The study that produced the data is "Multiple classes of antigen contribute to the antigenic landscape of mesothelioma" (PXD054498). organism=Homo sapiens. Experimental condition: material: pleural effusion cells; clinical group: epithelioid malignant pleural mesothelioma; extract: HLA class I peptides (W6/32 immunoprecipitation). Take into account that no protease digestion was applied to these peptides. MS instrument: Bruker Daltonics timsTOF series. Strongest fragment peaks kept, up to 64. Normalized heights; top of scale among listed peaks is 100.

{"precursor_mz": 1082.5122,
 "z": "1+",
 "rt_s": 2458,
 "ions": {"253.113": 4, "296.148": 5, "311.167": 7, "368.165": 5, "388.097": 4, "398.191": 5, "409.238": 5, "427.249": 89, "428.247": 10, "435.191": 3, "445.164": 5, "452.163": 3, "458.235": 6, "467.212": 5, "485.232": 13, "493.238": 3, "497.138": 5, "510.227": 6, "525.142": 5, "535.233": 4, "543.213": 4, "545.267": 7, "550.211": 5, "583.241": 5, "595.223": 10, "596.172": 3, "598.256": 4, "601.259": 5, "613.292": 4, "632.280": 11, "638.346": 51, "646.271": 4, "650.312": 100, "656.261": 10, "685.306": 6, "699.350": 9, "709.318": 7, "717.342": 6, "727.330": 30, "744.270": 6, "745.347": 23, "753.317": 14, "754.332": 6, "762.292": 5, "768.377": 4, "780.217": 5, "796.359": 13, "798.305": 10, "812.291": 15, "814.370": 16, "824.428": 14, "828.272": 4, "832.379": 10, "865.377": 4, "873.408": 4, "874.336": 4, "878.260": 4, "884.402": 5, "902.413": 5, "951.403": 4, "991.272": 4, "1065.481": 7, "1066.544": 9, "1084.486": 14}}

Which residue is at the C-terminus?
L/I (leucine or isoleucine).

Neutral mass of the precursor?
That works out to 1081.505 Da: (m/z − 1.00728) × 1.

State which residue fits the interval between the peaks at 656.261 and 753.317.
The gap is 97.056, which matches proline (P), residue mass 97.053.

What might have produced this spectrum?
EEWPNPPTL, confident

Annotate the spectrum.
* 409.238 = y4-H2O
* 427.249 = y4
* 428.247 = y4 iso1
* 445.164 = b3
* 638.346 = y6
* 656.261 = b5
* 753.317 = b6
* 754.332 = b6 iso1
* 824.428 = y7
* 832.379 = b7-H2O
* 951.403 = b8
* 1065.481 = prec-NH3

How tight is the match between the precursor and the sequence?
Theory gives m/z 1082.5153; the error is then -2.9 ppm.

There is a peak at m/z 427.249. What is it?
Peak m/z 427.249 -> y4: the last 4 residues (PPTL), charge 1+.